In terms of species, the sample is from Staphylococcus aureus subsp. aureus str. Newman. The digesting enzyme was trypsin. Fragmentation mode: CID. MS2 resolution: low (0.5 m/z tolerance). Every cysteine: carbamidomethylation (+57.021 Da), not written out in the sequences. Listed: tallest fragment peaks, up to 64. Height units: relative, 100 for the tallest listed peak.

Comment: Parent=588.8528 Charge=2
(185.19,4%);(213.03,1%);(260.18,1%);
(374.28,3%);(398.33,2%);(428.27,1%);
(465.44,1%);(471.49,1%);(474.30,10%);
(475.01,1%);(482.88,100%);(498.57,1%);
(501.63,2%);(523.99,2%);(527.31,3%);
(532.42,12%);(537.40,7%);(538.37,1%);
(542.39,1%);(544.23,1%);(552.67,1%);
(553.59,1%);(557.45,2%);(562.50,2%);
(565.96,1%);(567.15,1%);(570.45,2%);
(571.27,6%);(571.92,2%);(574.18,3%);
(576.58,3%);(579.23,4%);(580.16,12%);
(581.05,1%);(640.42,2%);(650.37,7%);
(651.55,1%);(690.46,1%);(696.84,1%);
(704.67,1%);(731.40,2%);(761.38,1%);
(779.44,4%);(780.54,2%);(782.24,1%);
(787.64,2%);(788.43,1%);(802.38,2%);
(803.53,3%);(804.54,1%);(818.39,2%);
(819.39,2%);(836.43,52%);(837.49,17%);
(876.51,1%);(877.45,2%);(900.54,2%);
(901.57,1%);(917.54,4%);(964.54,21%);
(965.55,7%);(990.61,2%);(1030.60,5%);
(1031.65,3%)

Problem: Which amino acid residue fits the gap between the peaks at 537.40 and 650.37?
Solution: Gap 112.97: leucine or isoleucine (L/I), residue mass 113.08.

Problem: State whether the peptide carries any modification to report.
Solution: No, none.

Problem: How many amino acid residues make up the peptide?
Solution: Residue count: 10.

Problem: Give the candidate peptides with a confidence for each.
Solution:
- LVKGELYNIK, probability 99%

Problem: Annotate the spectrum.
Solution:
mz,ion
185.19,a(2)
374.28,y(3)
398.33,b(4)
482.88,y(8)++
527.31,b(5)
532.42,y(9)++
537.40,y(4)
538.37,y(4) 13C
580.16,p-H2O++
650.37,y(5)
651.55,y(5) 13C
779.44,y(6)
780.54,y(6) 13C
803.53,b(7)
804.54,b(7) 13C
836.43,y(7)
837.49,y(7) 13C
900.54,b(8)-NH3
901.57,b(8)-NH3 13C
917.54,b(8)
964.54,y(8)
965.55,y(8) 13C
1030.60,b(9)
1031.65,b(9) 13C

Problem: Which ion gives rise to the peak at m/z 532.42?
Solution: You are looking at y(9)++ at m/z 532.42, which corresponds to the last 9 residues (VKGELYNIK), charge 2+.

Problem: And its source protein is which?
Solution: Ribitol-5-phosphate cytidylyltransferase 1 (tarI1, Q99WW8), residues 208 to 217.

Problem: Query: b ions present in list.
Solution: b4, b5, b7, b8 and b9.

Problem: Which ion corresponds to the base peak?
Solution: The identity of the m/z 482.88 peak is y(8)++: the last 8 residues (KGELYNIK), charge 2+.